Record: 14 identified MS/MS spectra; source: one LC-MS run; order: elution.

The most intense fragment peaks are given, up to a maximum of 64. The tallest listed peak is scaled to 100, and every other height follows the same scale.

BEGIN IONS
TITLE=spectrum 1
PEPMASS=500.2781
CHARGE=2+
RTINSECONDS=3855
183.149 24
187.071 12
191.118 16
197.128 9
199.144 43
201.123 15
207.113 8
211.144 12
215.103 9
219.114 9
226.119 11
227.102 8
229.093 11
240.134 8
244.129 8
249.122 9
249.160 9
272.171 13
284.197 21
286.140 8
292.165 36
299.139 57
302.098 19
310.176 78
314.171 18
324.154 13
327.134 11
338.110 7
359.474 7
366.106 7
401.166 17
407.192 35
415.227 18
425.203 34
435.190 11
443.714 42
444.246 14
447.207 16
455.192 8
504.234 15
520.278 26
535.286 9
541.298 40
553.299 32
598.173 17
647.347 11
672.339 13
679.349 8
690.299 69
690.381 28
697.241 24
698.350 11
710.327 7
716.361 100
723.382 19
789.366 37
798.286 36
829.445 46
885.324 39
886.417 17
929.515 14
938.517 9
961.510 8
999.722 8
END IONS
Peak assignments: 310.176 -> y2 | 425.203 -> y3 | 553.299 -> y4 | 716.361 -> y5 | 829.445 -> y6 | 415.227 -> y6++ | 284.197 -> b3 | 690.381 -> b6 | 292.165 -> y2-H2O | 407.192 -> y3-H2O | 535.286 -> y4-H2O | 698.350 -> y5-H2O | 520.278 -> int IYKD
ID: GLIYKDYK [firm]

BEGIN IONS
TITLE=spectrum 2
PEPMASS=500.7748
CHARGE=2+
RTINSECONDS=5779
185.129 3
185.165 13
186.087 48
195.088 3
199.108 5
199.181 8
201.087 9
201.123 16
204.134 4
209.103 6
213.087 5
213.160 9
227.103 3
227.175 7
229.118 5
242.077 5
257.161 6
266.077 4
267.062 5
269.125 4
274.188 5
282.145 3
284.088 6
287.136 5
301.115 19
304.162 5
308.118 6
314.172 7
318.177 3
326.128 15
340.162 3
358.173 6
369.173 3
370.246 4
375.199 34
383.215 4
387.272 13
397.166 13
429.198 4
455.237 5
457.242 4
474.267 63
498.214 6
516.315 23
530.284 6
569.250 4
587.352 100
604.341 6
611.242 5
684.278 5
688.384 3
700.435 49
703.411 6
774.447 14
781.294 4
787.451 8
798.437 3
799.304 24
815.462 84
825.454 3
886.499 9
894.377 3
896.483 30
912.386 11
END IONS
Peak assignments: 274.188 -> y2 | 387.272 -> y3 | 516.315 -> y4 | 587.352 -> y5 | 700.435 -> y6 | 815.462 -> y7 | 886.499 -> y8 | 186.087 -> b2 | 301.115 -> b3 | 257.161 -> y2-NH3 | 370.246 -> y3-NH3 | 798.437 -> y7-NH3 | 284.088 -> b3-NH3 | 185.129 -> int IA | 185.165 -> int LV-CO | 201.087 -> int AE | 201.123 -> int DI-CO | 213.160 -> int LV | 229.118 -> int DI | 314.172 -> int IAE | 429.198 -> int DIAE
ID: NADIAELVR [firm]

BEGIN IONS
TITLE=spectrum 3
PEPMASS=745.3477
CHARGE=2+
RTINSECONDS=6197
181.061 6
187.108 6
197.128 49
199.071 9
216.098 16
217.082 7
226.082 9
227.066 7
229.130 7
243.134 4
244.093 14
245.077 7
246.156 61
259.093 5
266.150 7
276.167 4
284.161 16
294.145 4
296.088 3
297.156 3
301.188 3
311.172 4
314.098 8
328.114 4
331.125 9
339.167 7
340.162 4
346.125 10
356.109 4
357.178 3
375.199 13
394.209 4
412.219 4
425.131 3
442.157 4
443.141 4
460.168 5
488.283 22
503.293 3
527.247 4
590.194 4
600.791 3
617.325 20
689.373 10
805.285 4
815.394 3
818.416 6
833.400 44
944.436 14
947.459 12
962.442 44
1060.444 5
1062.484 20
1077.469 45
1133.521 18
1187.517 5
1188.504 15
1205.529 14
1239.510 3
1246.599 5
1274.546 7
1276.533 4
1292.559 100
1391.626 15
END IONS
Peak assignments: 276.167 -> y2 | 503.293 -> y4 | 689.373 -> y5 | 818.416 -> y6 | 947.459 -> y7 | 1062.484 -> y8 | 1133.521 -> y9 | 1246.599 -> y10 | 244.093 -> b2 | 357.178 -> b3 | 226.082 -> b2-H2O | 227.066 -> b2-NH3 | 339.167 -> b3-H2O | 216.098 -> a2
ID: ENLADEEWNITR [firm]

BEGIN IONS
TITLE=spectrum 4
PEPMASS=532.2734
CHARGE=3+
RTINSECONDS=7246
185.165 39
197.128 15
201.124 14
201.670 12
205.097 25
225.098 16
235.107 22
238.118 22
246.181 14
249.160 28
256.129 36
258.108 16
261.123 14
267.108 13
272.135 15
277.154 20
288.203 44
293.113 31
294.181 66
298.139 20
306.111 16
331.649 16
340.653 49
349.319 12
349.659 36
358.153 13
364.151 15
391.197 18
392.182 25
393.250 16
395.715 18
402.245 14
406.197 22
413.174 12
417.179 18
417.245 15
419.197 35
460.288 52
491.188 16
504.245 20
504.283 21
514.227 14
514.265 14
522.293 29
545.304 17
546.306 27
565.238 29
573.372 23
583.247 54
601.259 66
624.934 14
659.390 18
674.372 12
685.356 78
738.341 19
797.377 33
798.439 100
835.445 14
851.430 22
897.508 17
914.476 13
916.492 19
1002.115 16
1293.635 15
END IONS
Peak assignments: 294.181 -> y2 | 393.250 -> y3 | 197.128 -> y3++ | 522.293 -> y4 | 685.356 -> y5 | 798.439 -> y6 | 897.508 -> y7 | 413.174 -> b4 | 514.227 -> b5 | 601.259 -> b6 | 349.659 -> b7++ | 797.377 -> b8 | 277.154 -> y2-NH3 | 504.283 -> y4-H2O | 583.247 -> b6-H2O | 340.653 -> b7-H2O++ | 392.182 -> int YEV | 406.197 -> int LYE
ID: TSHSTSPVLYEVFK [firm]

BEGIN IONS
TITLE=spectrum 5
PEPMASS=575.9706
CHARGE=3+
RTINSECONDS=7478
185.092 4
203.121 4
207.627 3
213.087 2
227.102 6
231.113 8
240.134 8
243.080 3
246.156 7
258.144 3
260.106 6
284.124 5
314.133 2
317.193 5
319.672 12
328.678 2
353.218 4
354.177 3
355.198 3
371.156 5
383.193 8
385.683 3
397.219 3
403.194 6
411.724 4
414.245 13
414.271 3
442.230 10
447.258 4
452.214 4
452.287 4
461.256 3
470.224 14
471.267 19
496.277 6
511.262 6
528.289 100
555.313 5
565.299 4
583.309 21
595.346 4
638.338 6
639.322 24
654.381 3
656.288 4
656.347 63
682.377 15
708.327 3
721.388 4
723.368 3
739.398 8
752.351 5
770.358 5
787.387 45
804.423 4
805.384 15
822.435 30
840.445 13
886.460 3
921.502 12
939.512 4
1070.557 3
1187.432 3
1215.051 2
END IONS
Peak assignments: 246.156 -> y2 | 317.193 -> y3 | 414.245 -> y4 | 207.627 -> y4++ | 471.267 -> y5 | 528.289 -> y6 | 656.347 -> y7 | 328.678 -> y7++ | 787.387 -> y8 | 886.460 -> y9 | 185.092 -> b2 | 314.133 -> b3 | 371.156 -> b4 | 470.224 -> b5 | 583.309 -> b6 | 682.377 -> b7 | 739.398 -> b8 | 840.445 -> b9 | 939.512 -> b10 | 1070.557 -> b11 | 397.219 -> y4-NH3 | 511.262 -> y6-NH3 | 639.322 -> y7-NH3 | 770.358 -> y8-NH3 | 385.683 -> y8-NH3++ | 452.214 -> b5-H2O | 565.299 -> b6-H2O | 721.388 -> b8-H2O | 822.435 -> b9-H2O | 921.502 -> b10-H2O | 442.230 -> a5 | 555.313 -> a6 | 654.381 -> a7 | 227.102 -> int PE | 240.134 -> int PAA | 258.144 -> int VGT | 260.106 -> int MQ | 284.124 -> int PEG | 383.193 -> int PEGV | 496.277 -> int PEGVL | 595.346 -> int PEGVLV
ID: SPEGVLVGTVMQGGPAAR [firm]

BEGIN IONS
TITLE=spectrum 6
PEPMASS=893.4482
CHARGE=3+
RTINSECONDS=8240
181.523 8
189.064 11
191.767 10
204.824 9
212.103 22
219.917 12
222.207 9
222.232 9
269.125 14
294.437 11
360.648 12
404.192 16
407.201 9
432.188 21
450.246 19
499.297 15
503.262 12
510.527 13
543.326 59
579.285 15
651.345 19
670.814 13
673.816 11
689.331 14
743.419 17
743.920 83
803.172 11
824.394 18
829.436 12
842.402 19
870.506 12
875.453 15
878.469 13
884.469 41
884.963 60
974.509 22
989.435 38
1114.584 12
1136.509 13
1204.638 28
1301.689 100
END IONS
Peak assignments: 543.326 -> y5 | 870.506 -> y8 | 1204.638 -> y12 | 1301.689 -> y13 | 651.345 -> y13++ | 842.402 -> b9 | 989.435 -> b10 | 1136.509 -> b11 | 689.331 -> b13++ | 579.285 -> b6-H2O | 824.394 -> b9-H2O | 212.103 -> int PGG | 269.125 -> int PGGG | 432.188 -> int PGGGY
ID: GVHTTTSSAM[+15.9949]FQLPGGGYVIDTPGIR [good]

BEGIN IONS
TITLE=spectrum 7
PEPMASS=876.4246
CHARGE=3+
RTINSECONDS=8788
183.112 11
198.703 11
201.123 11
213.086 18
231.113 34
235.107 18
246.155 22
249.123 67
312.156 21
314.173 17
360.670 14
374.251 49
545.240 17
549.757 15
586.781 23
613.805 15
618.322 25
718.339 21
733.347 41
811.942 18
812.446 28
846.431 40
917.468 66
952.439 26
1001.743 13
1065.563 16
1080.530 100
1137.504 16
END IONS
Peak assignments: 374.251 -> y3 | 618.322 -> y5 | 733.347 -> y6 | 846.431 -> y7 | 917.468 -> y8 | 1080.530 -> y9 | 249.123 -> a2 | 213.086 -> int PD | 235.107 -> int YA | 312.156 -> int PDV
ID: EFPDVKLEDFGNGVYALDEDARK [good]

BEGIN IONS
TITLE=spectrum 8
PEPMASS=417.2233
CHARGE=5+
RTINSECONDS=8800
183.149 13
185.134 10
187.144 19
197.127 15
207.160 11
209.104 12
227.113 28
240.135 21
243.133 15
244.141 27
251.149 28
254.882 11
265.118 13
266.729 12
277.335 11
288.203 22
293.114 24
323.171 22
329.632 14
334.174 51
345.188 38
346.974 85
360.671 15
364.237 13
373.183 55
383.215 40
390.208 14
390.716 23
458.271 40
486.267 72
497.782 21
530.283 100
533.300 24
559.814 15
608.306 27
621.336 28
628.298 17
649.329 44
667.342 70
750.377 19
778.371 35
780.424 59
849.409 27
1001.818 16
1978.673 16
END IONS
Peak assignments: 383.215 -> y3 | 530.283 -> y4 | 667.342 -> y5 | 334.174 -> y5++ | 780.424 -> y6 | 390.716 -> y6++ | 497.782 -> y8++ | 533.300 -> y9++ | 244.141 -> b2 | 373.183 -> b3 | 486.267 -> b4 | 649.329 -> b5 | 778.371 -> b6 | 849.409 -> b7 | 559.814 -> y10-H2O++ | 227.113 -> b2-NH3 | 345.188 -> a3 | 458.271 -> a4 | 621.336 -> a5 | 750.377 -> a6 | 209.104 -> int AH | 240.135 -> int APA | 243.133 -> int EI | 251.149 -> int LH | 265.118 -> int YE-CO | 293.114 -> int YE
ID: SREIYEAPAATILHFAHR [firm]

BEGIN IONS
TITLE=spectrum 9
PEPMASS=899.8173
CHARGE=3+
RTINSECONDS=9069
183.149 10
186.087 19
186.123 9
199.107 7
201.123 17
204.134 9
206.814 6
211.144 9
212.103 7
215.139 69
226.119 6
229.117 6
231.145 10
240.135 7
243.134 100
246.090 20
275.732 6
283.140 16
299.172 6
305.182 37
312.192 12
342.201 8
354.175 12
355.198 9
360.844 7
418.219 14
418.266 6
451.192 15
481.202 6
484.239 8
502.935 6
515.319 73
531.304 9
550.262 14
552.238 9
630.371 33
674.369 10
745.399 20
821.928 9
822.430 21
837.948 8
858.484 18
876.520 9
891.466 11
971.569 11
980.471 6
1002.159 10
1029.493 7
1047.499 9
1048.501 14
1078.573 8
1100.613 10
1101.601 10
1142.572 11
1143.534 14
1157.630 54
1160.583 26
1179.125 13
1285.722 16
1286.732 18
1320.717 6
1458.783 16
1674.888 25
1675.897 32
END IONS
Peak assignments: 204.134 -> y2 | 305.182 -> y3 | 418.266 -> y4 | 515.319 -> y5 | 876.520 -> y8 | 1078.573 -> y10 | 1320.717 -> y12 | 1674.888 -> y15 | 837.948 -> y15++ | 243.134 -> b2 | 342.201 -> b3 | 186.123 -> y2-H2O | 201.123 -> y4-NH3++ | 215.139 -> a2 | 212.103 -> int GGP | 226.119 -> int GPA | 283.140 -> int PAN | 299.172 -> int NAI | 312.192 -> int PIT | 354.175 -> int PANA | 355.198 -> int PEK | 484.239 -> int PEKE | 1675.897 -> y15 isotope
ID: IEVTGGPANAIPEKEISDTFLPITGK [good]

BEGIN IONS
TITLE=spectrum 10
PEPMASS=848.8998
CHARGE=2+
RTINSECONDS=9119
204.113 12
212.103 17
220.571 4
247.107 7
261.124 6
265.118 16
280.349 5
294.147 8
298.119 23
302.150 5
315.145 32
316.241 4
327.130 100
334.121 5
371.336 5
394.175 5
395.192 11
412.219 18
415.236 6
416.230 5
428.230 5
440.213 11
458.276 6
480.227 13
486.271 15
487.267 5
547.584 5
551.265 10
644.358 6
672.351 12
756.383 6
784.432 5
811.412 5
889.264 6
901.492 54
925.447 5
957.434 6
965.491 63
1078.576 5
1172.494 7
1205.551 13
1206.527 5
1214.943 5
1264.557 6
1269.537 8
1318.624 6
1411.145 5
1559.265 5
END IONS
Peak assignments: 294.147 -> y2 | 480.227 -> y3 | 551.265 -> y4 | 811.412 -> y6 | 965.491 -> y8 | 1078.576 -> y9 | 416.230 -> y3-CH4SO | 487.267 -> y4-CH4SO | 901.492 -> y8-CH4SO | 265.118 -> a2
ID: EYPNDIPGFLAWM[+15.9949]K [good]

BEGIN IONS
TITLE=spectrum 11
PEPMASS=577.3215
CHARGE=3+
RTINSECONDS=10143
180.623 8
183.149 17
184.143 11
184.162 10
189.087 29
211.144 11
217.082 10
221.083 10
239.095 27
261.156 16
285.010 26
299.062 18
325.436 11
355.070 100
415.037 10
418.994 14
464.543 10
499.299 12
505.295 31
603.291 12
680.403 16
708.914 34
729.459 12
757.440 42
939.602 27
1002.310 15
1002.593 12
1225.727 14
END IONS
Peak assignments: 261.156 -> y3 | 680.403 -> y12++ | 708.914 -> y13++ | 757.440 -> y14++ | 505.295 -> y14+++ | 217.082 -> b2 | 189.087 -> a2
ID: SEPGLVERFELIVGGK [good]

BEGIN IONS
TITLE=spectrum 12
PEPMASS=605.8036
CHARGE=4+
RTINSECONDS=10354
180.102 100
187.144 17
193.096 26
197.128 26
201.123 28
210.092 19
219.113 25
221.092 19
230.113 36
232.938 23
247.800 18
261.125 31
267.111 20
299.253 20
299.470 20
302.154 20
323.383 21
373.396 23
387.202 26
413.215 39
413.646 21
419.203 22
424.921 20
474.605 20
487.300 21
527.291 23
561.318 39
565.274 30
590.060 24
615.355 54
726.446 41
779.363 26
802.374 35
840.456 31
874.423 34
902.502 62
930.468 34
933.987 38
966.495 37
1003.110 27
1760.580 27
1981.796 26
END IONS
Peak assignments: 413.215 -> y3 | 802.374 -> y6 | 930.468 -> y16++ | 261.125 -> b2 | 874.423 -> b16++ | 197.128 -> b2-CH4SO
ID: IM[+15.9949]TQALADRLAEAFAEM[+15.9949]LHEK [good]

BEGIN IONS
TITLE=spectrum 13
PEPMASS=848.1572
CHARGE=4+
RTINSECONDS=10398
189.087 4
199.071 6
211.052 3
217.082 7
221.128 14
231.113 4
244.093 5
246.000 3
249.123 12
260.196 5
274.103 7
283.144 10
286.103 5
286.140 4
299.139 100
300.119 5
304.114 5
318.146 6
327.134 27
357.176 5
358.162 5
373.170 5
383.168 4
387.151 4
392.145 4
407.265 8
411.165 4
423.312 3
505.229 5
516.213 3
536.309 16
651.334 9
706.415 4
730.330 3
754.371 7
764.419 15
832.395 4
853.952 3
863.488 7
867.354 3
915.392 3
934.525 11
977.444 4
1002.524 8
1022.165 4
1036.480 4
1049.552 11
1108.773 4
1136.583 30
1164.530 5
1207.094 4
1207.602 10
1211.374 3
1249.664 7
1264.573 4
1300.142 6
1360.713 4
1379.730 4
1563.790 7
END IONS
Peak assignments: 260.196 -> y2 | 407.265 -> y3 | 536.309 -> y4 | 651.334 -> y5 | 764.419 -> y6 | 863.488 -> y7 | 934.525 -> y8 | 1049.552 -> y9 | 1136.583 -> y10 | 1249.664 -> y11 | 1563.790 -> y14 | 1207.094 -> y22++ | 1300.142 -> y24++ | 327.134 -> b2 | 299.139 -> a2 | 189.087 -> int TS | 199.071 -> int SE-H2O | 217.082 -> int SE | 221.128 -> int FT-CO | 231.113 -> int FT-H2O | 244.093 -> int DQ | 249.123 -> int FT | 274.103 -> int SEG | 286.103 -> int SES-H2O | 286.140 -> int VAD | 304.114 -> int SES | 357.176 -> int DQI | 358.162 -> int LDE | 373.170 -> int VSEG | 392.145 -> int DEF | 411.165 -> int SEGH | 505.229 -> int LDEF | 1207.602 -> y22++ isotope
ID: YYFTSESVSEGHPDKVADQISDAVLDEFIK [good]

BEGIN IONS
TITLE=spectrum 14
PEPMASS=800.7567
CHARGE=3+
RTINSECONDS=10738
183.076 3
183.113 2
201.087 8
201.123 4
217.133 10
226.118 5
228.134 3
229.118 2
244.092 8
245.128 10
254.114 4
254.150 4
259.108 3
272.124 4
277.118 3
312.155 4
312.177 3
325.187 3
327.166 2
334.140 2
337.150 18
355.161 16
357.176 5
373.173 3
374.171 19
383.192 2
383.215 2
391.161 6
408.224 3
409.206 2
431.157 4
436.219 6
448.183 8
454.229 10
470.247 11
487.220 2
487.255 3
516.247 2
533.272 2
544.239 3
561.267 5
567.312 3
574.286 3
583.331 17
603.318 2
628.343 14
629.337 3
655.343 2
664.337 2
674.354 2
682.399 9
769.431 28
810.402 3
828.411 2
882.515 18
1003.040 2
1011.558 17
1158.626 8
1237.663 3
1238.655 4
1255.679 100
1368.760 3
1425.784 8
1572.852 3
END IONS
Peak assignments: 312.177 -> y2 | 383.215 -> y3 | 470.247 -> y4 | 583.331 -> y5 | 682.399 -> y6 | 769.431 -> y7 | 882.515 -> y8 | 1011.558 -> y9 | 1158.626 -> y10 | 1255.679 -> y11 | 628.343 -> y11++ | 1368.760 -> y12 | 1425.784 -> y13 | 1572.852 -> y14 | 201.087 -> b2 | 272.124 -> b3 | 373.173 -> b4 | 828.411 -> b8 | 1237.663 -> y11-H2O | 1238.655 -> y11-NH3 | 183.076 -> b2-H2O | 254.114 -> b3-H2O | 355.161 -> b4-H2O | 454.229 -> b5-H2O | 567.312 -> b6-H2O | 810.402 -> b8-H2O | 183.113 -> int TV-H2O | 201.123 -> int TV | 217.133 -> int PF-CO | 228.134 -> int LN | 244.092 -> int NE | 245.128 -> int PF | 259.108 -> int EF-H2O | 277.118 -> int EF | 334.140 -> int EFG | 357.176 -> int LNE | 374.171 -> int PFE | 391.161 -> int NEF | 448.183 -> int NEFG | 487.255 -> int IPFE | 574.286 -> int PFEIS
ID: EAATVLNEFGIPFEISVISAHR [firm]

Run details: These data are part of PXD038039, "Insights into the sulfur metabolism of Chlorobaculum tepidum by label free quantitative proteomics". Organism(s): Chlorobaculum tepidum TLS. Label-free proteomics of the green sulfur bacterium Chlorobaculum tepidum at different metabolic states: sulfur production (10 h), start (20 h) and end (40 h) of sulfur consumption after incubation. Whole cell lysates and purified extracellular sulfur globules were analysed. Sample details: material: whole cell lysate; time: 40 hours post incubation. Peptides were generated by digestion with trypsin. How were the ions fragmented? By HCD.